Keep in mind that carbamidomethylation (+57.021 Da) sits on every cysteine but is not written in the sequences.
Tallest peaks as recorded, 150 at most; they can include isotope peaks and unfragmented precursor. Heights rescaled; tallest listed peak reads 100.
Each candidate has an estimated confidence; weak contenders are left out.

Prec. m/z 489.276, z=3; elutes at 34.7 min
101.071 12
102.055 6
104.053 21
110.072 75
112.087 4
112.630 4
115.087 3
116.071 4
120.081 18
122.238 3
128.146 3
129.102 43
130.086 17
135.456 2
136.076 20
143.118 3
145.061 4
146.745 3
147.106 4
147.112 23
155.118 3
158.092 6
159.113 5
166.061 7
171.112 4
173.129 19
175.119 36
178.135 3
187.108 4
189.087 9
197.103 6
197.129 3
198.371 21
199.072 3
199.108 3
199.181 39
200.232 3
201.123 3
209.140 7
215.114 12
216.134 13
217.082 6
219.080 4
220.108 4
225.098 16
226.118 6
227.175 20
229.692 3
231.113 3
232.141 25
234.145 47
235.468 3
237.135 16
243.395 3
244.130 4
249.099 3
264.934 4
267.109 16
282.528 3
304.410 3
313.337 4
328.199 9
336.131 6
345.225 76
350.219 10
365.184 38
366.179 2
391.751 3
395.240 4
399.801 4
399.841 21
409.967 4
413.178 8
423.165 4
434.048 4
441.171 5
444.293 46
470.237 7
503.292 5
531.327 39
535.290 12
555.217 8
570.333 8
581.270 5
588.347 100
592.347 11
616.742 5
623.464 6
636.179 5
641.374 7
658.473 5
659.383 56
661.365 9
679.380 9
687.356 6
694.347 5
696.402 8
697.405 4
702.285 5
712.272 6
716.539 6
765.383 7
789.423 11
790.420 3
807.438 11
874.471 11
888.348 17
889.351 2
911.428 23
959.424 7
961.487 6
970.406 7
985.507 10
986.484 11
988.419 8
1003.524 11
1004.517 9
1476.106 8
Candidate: ILVHESQAGSVIGR (prob. 0.99)
PTMs: none
Formula: C63H108N20O20
Theoretical neutral mass: 1464.8049 Da
Backbone bonds with an ion: 11 of 13
Order not shown by the fragments: V3-H4
What each peak is:
101.071  immonium Q
102.055  immonium E
110.072  immonium H
112.087  immonium R-17
143.118  internal-IG-28
145.061  internal-GS
158.092  y1-17
159.113  internal-SV-28
171.112  internal-IG
175.119  y1
187.108  internal-SV
189.087  internal-ES-28
199.072  internal-ES-18
199.181  a2
209.140  internal-VH-28
215.114  y2-17
217.082  internal-ES
226.118  internal-GSV-18
227.175  b2
232.141  y2
237.135  internal-VH
244.130  internal-GSV
249.099  internal-HE-18
267.109  internal-HE
328.199  y3-17
345.225  y3
350.219  internal-LVH
366.179  internal-VHE
444.293  y4
531.327  y5
570.333  y6-18
588.347  y6
592.347  b5
641.374  y7-18
659.383  y7
661.365  b6-18
679.380  b6
789.423  b7-18
790.420  b7-18 M+1
807.438  b7
874.471  y9
985.507  y10-18
986.484  y10-17
1003.524  y10

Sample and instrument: Taxonomy: Schistosoma mansoni. The sample: material: esophageal fragment; time: adult, 45 days after mouse infection. The proteins underwent trypsin digestion.